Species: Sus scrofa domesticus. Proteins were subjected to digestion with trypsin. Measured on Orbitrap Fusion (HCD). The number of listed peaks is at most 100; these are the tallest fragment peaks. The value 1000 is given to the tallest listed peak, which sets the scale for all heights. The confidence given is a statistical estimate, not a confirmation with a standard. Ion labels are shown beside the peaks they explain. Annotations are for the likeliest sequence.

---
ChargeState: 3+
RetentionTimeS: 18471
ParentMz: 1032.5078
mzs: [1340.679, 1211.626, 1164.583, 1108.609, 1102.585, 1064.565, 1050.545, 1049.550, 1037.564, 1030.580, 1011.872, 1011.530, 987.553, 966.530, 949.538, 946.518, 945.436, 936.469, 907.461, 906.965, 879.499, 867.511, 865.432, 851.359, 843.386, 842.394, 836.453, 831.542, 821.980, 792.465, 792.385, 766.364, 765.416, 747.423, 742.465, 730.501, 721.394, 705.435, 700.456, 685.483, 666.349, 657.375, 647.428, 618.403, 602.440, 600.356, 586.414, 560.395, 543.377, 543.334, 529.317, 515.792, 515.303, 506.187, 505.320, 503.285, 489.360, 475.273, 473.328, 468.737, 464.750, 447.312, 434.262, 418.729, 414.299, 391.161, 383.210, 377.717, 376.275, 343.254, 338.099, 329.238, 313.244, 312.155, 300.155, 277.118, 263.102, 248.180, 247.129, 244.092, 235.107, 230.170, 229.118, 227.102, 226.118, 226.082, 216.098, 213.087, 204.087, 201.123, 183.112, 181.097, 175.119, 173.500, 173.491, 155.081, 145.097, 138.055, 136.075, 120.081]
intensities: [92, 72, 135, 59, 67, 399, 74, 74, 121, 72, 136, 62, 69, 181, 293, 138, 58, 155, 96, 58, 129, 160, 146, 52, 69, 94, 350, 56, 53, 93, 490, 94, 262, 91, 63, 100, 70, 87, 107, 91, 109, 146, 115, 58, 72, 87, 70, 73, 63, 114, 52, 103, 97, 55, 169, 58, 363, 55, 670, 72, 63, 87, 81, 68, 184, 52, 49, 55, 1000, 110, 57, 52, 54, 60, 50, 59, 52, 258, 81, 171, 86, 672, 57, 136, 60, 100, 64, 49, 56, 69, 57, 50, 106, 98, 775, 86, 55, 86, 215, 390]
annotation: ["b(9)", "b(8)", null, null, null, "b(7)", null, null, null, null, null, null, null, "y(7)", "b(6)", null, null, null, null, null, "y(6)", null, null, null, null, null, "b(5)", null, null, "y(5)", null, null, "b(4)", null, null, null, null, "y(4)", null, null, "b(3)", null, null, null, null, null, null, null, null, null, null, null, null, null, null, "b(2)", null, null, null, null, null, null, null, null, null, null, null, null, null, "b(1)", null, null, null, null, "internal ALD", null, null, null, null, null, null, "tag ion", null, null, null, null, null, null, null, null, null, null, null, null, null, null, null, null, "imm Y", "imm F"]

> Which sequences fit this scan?
(+229.16)-LC(+57.02)YVALDFEQEMATAASSSSLEK(+229.16)S (confidence 0.90)

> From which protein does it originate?
Actin, cytoplasmic 1 (ACTB, Q6QAQ1), residues 216 to 239 (not unique: other genes encoding it, 11).

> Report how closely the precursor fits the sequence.
Error -7.4 ppm vs. calculated m/z 1032.5154.

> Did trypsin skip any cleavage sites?
1 found, after K23.